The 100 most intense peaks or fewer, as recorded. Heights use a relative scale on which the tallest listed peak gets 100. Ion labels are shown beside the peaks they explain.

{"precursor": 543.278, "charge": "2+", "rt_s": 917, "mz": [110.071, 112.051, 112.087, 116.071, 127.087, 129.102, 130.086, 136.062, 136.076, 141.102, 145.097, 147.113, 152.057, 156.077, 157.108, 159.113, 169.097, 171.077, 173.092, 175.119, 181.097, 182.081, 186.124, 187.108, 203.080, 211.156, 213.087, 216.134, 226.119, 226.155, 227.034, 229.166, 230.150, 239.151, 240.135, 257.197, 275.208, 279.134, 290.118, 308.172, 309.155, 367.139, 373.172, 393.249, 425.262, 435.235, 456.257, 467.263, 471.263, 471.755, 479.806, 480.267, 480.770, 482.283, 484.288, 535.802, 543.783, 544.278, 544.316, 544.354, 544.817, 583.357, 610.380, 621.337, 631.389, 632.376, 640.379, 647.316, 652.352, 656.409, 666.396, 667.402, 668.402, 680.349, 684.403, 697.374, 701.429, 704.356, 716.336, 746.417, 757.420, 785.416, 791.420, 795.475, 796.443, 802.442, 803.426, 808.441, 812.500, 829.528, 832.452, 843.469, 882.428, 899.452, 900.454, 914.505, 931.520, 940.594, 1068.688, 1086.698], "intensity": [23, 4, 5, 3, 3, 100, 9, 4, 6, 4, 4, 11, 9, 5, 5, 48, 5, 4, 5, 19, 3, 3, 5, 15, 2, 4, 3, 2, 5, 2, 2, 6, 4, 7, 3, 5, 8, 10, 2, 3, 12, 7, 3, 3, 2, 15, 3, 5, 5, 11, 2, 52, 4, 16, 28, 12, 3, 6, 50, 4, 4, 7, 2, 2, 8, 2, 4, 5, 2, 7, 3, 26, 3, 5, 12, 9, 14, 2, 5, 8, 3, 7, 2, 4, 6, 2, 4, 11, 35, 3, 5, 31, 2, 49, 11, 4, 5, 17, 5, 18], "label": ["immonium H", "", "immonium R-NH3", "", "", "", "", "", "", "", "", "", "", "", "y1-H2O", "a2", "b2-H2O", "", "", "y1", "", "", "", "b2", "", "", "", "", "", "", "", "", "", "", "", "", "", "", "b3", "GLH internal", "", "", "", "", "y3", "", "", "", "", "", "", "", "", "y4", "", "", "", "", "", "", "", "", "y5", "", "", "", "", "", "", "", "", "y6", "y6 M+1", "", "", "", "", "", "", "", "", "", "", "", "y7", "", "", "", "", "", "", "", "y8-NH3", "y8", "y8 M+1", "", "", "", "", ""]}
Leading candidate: SVCEGKGLHR (confidence 0.99)
Chemical formula: C44H76N16O14S | Intensity explained: 25% | Bond coverage: 7 of 9 | Residues whose order the peaks leave open: S1-V2, L8-H9
Probable co-eluting peptide: RVLDVTKKK/2 at m/z 543.85, with 147.113: y1, 275.208: y2, 484.288: b4, 583.357: b5, 684.403: b6, 812.500: b7, 940.594: b8

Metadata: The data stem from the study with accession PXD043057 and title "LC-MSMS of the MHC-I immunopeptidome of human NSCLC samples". Sample species: Homo sapiens. Recorded for this sample: material: lung tumor tissue; clinical group: non-small cell lung carcinoma; extract: MHC class I immunoprecipitation (W6/32), eluted peptides. Sample preparation did not include digestion with a protease. Spectra from orbitrap.